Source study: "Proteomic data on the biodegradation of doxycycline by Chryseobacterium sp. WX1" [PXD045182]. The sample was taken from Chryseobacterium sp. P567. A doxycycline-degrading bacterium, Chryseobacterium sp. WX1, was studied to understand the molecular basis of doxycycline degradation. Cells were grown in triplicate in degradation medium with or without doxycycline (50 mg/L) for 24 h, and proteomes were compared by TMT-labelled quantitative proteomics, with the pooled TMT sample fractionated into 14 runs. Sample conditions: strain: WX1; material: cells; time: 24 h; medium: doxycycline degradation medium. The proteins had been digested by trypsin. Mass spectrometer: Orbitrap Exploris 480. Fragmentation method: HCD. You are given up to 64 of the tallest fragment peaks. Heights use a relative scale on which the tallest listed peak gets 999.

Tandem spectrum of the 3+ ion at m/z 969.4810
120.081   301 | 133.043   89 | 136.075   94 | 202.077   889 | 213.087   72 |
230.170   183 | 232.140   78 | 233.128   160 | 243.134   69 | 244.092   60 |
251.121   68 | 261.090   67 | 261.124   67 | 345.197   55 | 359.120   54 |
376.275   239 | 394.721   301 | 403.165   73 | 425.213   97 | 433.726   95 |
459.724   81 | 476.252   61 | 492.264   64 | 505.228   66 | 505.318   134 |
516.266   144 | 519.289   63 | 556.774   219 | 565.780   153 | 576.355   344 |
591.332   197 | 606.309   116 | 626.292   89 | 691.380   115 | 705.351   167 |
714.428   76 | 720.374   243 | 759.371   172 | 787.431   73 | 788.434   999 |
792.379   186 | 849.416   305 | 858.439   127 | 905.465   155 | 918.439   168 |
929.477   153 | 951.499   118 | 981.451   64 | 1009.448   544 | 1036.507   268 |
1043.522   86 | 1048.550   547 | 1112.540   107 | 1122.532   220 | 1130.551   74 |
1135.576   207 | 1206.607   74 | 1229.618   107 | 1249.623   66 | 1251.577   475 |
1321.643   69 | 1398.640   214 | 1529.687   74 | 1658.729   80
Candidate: [+229.1629]-AEVN[+0.9840]DVANSVLDGADAVMLSGETSVGR
Estimated confidence: 95%
PTMs: a TMT 6/10/11-plex tag on the N-terminus and deamidation on N4
Molecular formula: C117[13C]4H201N32[15N]O47S
Backbone bonds with an ion: 15 of 26
Order not shown by the fragments: A1-D5, L11-A14, G21-E22, T23-V25, G26-R27
Fragment ions:
120.081   301 "?" | 133.043   89 "?" | 136.075   94 "?" | 202.077   889 "?" | 213.087   72 "?" |
230.170   183 "cleaved tag" | 232.140   78 "y2" | 233.128   160 "?" | 243.134   69 "?" | 244.092   60 "?" |
251.121   68 "?" | 261.090   67 "?" | 261.124   67 "?" | 345.197   55 "?" | 359.120   54 "?" |
376.275   239 "?" | 394.721   301 "?" | 403.165   73 "?" | 425.213   97 "?" | 433.726   95 "?" |
459.724   81 "?" | 476.252   61 "?" | 492.264   64 "?" | 505.228   66 "?" | 505.318   134 "?" |
516.266   144 "?" | 519.289   63 "y5" | 556.774   219 "?" | 565.780   153 "?" | 576.355   344 "?" |
591.332   197 "?" | 606.309   116 "?" | 626.292   89 "?" | 691.380   115 "?" | 705.351   167 "y7" |
714.428   76 "?" | 720.374   243 "?" | 759.371   172 "b5" | 787.431   73 "?" | 788.434   999 "?" |
792.379   186 "y8" | 849.416   305 "?" | 858.439   127 "b6" | 905.465   155 "y9" | 918.439   168 "?" |
929.477   153 "b7" | 951.499   118 "?" | 981.451   64 "?" | 1009.448   544 "?" | 1036.507   268 "y10" |
1043.522   86 "b8" | 1048.550   547 "?" | 1112.540   107 "b9-18" | 1122.532   220 "?" | 1130.551   74 "b9" |
1135.576   207 "y11" | 1206.607   74 "y12" | 1229.618   107 "b10" | 1249.623   66 "?" | 1251.577   475 "?" |
1321.643   69 "y13" | 1398.640   214 "?" | 1529.687   74 "?" | 1658.729   80 "?"